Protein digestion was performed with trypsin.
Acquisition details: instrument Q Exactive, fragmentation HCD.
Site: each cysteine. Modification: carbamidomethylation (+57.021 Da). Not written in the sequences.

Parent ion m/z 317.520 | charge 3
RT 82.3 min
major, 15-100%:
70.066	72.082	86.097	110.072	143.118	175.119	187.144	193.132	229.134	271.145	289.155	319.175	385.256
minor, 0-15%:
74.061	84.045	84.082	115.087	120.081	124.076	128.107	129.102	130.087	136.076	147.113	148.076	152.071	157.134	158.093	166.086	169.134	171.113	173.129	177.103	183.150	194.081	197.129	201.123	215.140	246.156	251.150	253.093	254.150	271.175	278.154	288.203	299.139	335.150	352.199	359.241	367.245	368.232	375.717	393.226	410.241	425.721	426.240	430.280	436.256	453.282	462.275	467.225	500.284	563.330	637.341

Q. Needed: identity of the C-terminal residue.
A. Arginine [R].

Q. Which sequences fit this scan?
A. VTLHDPIR (prob. 0.99)

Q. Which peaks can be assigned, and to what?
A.
m/z 72.08: imm. V
m/z 385.26: y3
m/z 86.10: imm. L/I
m/z 319.18: y5^2
m/z 193.13: y3^2
m/z 175.12: y1
m/z 187.14: internal-TL-28
m/z 70.07: imm. P
m/z 110.07: imm. H
m/z 426.24: y7^2
m/z 637.34: y5
m/z 500.28: y4
m/z 253.09: internal-HD
m/z 288.20: y2
m/z 375.72: y6^2
m/z 173.13: a2
m/z 251.15: internal-LH
m/z 467.23: internal-TLHD
m/z 352.20: internal-TLH
m/z 197.13: internal-TL-18
m/z 74.06: imm. T
m/z 367.25: y3-18
m/z 215.14: internal-TL
m/z 158.09: y1-17
m/z 368.23: y3-17
m/z 201.12: b2
m/z 271.18: y2-17

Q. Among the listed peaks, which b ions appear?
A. b2.

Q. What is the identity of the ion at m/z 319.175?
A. The peak at m/z 319.175 is y5^2: the last 5 residues (HDPIR), charge 2+.

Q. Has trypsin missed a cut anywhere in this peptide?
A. No site was missed.